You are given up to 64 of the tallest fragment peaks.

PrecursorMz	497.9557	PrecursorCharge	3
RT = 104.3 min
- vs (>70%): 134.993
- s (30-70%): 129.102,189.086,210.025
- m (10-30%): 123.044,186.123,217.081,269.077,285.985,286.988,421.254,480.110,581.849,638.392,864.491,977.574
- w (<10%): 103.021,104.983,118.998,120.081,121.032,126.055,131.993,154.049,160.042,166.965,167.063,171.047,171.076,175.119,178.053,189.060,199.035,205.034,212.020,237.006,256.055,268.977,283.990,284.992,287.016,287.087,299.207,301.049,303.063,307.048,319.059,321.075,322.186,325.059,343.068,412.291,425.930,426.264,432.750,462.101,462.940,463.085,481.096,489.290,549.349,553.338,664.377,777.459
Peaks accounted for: a2 = 189.086 | b2 = 217.081 | y10++ = 581.849 | y11++ = 638.392 | y7 = 864.491 | y8 = 977.574 | y3 = 421.254 | y5 = 664.377 | y4 = 549.349 | y8++ = 489.290 | y1 = 175.119 | y2 = 322.186 | internal LGK = 299.207 | y9++ = 553.338 | internal LGKL = 412.291 | y6 = 777.459 | imm(F) = 120.081 | y11+++ iso1 = 426.264 | y11+++ = 425.930 | y7++ = 432.750
Proposed peptide: SELGKLSLDKVFR, almost certain, 99%
Modified residues: none
Chemical formula: C67H114N18O20
Theoretical neutral mass: 1490.8457 Da
Precursor mass error: -0.3 ppm
Share of listed intensity explained: 36%
Backbone bonds with an ion: 11 of 12
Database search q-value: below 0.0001
Observed mass: 1490.845 Da

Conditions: The study covers Homo sapiens and Mus musculus. The digest was prepared with trypsin. Measurements were performed with Q Exactive as the instrument.